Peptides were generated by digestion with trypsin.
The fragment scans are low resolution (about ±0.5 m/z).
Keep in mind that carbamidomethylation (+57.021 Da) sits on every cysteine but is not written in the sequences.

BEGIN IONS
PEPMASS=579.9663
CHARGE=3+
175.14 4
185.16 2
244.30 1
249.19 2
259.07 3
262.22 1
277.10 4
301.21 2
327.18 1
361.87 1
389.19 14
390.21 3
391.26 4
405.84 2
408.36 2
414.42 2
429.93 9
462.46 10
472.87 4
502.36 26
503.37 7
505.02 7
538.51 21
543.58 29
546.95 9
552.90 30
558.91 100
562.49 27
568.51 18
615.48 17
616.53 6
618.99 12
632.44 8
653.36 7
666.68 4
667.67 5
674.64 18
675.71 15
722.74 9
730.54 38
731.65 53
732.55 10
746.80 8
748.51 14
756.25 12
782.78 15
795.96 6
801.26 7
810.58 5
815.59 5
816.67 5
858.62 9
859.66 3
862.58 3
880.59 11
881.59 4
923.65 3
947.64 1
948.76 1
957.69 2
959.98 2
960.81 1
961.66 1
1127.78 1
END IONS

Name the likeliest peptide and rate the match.
- M[Oxidation]ENFDKVKDIIVDR - high, 99%

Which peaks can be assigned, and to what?
175.14 y1, 389.19 y3, 502.36 y4, 615.48 y5, 730.54 y6, 858.62 y7, 429.93 y7^2+, 957.69 y8, 543.58 y9^2+, 674.64 y11^2+, 731.65 y12^2+, 795.96 y13^2+, 277.10 b2, 391.26 b3, 653.36 b5, 880.59 b7, 505.02 b8^2+, 562.49 b9^2+, 618.99 b10^2+, 782.78 b13^2+, 722.74 y12-H2O^2+, 249.19 a2, 390.21 y3 iso1, 503.37 y4 iso1, 616.53 y5 iso1, 859.66 y7 iso1, 881.59 b7 iso1